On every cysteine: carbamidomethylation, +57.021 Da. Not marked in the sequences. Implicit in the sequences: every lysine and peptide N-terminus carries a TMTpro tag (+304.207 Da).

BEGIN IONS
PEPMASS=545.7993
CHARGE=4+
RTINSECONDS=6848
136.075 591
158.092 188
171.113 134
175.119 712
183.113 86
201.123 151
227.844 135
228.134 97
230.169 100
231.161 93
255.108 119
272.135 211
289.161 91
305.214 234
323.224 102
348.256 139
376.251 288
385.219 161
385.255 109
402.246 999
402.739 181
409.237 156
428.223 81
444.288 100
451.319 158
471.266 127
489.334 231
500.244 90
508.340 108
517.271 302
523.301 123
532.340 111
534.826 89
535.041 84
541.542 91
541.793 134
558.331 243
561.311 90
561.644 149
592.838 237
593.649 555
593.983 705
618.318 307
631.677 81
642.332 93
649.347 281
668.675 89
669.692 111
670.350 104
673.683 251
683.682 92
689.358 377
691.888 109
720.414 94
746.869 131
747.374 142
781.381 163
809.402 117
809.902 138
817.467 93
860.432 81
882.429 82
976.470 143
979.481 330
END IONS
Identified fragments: 136.08 [Imm-Y]; 158.09 [y1-NH3]; 175.12 [y1]; 228.13 [internal NL]; 231.16 [b1^2+]; 272.14 [y2-NH3]; 289.16 [y2]; 305.21 [intact tag]; 385.22 [y3-NH3]; 402.25 [y3]; 500.24 [y4-NH3]; 517.27 [y4]; 523.30 [b6^2+]; 541.54 [precursor-NH3^4+]; 541.79 [precursor-NH3^4+ M+1]; 558.33 [b2-NH3]; 592.84 [b7-NH3^2+]; 593.65 [b12^3+]; 593.98 [b12^3+ M+1]; 618.32 [y5]; 689.36 [y11^2+]; 691.89 [b9-NH3^2+]; 746.87 [y12^2+]; 747.37 [y12^2+ M+1]; 781.38 [y6]; 860.43 [y14^2+]; 882.43 [y7]; 979.48 [y8]
Match: RNLDIERPTYTN(deam)LNR (high)
Modified residues: deamidation on N12; Chemical formula: C87[13C]7H155N27[15N]2O30; Calculated monoisotopic mass: 2179.1670 Da; Intensity explained: 62%; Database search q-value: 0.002; Order not fixed by the main ion series: N2-L3, I5-E6

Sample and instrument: The biological source of the sample is Homo sapiens. Sample conditions: method: TMTpro 18-plex, Orbitrap HCD MS2. Digestion was done with trypsin. MS2 fragmentation method: HCD.